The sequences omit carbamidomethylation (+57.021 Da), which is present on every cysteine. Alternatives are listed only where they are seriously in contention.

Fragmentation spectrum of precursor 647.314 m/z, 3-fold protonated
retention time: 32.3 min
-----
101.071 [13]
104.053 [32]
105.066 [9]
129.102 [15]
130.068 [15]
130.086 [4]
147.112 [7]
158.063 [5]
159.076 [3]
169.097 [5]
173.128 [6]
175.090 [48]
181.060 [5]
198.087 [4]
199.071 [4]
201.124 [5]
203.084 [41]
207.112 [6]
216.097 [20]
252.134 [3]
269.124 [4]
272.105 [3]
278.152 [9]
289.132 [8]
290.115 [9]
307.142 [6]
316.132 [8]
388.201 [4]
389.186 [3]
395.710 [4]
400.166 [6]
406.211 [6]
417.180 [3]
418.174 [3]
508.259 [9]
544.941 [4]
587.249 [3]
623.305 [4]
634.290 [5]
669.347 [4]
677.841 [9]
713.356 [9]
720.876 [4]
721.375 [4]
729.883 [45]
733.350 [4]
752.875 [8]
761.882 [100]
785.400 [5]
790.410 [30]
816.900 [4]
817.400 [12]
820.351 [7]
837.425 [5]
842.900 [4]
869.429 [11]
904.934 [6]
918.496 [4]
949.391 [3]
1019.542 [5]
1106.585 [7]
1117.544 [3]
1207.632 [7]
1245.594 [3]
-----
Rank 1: MASQPAM(+15.99)TSTKPSTVQMK (high, 99%)
Modified residues: oxidation on M7 | Molecular formula: C79H138N22O28S3 | Monoisotopic mass: 1938.9213 Da | Share of listed intensity explained: 78% | Cleavages seen: 11 of 17 | Neutral mass: 1938.920 Da | Residues whose order the peaks leave open: M1-A2, S9-K11, P12-V15
Assignments: {"y1": 147.112, "y2": 278.152, "y3": 406.211, "y7": 790.410, "y7 2+": 395.710, "y10": 1106.585, "y11": 1207.632, "y12 2+": 677.841, "y13 2+": 713.356, "y14 2+": 761.882, "y16 2+": 869.429, "b2": 203.084, "b3": 290.115, "b4": 418.174, "y1-H2O": 129.102, "y1-NH3": 130.086, "y3-H2O": 388.201, "y3-NH3": 389.186, "y14-CH4SO 2+": 729.883, "y14-H2O 2+": 752.875, "y15-H2O 2+": 816.900, "y15-NH3 2+": 817.400, "y16-CH4SO 2+": 837.425, "b3-H2O": 272.105, "b4-H2O": 400.166, "a2": 175.090, "internal AS": 159.076, "internal PA": 169.097, "internal TV-CO": 173.128, "internal SQ-H2O": 198.087, "internal TV": 201.124, "internal SQ": 216.097, "internal PAM(+15.99)": 316.132, "internal PAM(+15.99)T": 417.180, "immonium Q": 101.071, "immonium M": 104.053}

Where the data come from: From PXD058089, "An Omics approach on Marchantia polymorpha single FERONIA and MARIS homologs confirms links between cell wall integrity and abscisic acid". Species of origin: Marchantia polymorpha. Sample details: run type: fraction series; material: thallus with rhizoids; pooled conditions: Tak-1, Tak-2, Mpfer-1, Mpmri-1; extract: strong cation exchange fractionation; fraction: SCX fraction 6. For digestion, trypsin was used. Data were collected with HCD fragmentation on Q Exactive Plus.